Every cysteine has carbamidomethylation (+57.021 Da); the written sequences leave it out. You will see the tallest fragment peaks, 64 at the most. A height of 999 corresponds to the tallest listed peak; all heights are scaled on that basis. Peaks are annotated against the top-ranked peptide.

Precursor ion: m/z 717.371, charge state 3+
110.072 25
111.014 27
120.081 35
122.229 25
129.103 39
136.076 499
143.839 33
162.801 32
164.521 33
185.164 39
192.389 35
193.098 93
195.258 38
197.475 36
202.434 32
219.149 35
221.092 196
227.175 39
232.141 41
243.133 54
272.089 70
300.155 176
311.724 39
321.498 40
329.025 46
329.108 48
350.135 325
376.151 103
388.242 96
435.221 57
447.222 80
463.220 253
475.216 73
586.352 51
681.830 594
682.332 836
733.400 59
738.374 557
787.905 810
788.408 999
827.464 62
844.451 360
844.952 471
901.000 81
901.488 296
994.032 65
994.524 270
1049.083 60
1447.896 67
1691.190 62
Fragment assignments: Imm-Y 136.076 | a2 193.098 | b2 221.092 | internal LI 227.175 | y2 232.141 | y4-H2O^2 243.133 | internal GEL 300.155 | b3 350.135 | y3 388.242 | a4 435.221 | b4 463.220 | y13^2 681.830 | y13^2 13C 682.332 | y14^2 738.374 | y15^2 787.905 | y15^2 13C 788.408 | b8-H2O 827.464 | y16^2 844.451 | y16^2 13C 844.952 | y17^2 901.000 | y19^2 994.032
Top candidate: YGELIVLGYNGSLPNGDRGR
P(correct): 0.90
Next best: n/a
Share of listed intensity explained: 78%; Source protein: E3 ubiquitin-protein ligase pellino homolog 1 (PELI1, Q96FA3); Location: 17-36; Measured neutral mass: 2149.091 Da; Order not fixed by the main ion series: G8-D17, G19-R20

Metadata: The sample was taken from Homo sapiens. Digestion was done with trypsin. Dissociation method: HCD.